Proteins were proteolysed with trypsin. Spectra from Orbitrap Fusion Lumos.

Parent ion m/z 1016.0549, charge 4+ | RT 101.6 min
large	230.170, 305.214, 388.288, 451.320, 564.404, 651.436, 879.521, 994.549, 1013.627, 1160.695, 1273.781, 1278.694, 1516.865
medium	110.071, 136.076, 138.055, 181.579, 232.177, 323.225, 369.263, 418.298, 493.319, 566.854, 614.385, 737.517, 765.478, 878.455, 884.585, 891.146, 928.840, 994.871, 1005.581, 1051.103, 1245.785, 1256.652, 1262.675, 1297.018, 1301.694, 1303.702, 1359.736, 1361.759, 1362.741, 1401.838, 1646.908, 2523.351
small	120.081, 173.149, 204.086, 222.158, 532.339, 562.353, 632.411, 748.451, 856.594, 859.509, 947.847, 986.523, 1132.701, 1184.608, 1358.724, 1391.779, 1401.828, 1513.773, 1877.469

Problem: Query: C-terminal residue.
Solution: K = lysine.

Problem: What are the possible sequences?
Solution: (tmtpro)-K(tmtpro)FEFIQDESGGDK(tmtpro)EFLGNLDNNSLK(tmtpro)
Reliability: high

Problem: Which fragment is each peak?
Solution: imm(F) = 120.081; whole tag = 305.214; b1^2 = 369.263; y1 = 451.320; internal K(tmtpro)E = 562.353; y2 = 564.404; y3 = 651.436; b1 = 737.517; y4-NH3 = 748.451; y4 = 765.478; a2 = 856.594; y5 = 879.521; b2 = 884.585; y6 = 994.549; b3 = 1013.627; a4 = 1132.701; b4 = 1160.695; a5 = 1245.785; b5 = 1273.781; y9 = 1278.694; y10 = 1391.779; b6 = 1401.838; b7 = 1516.865; b14 = 2523.351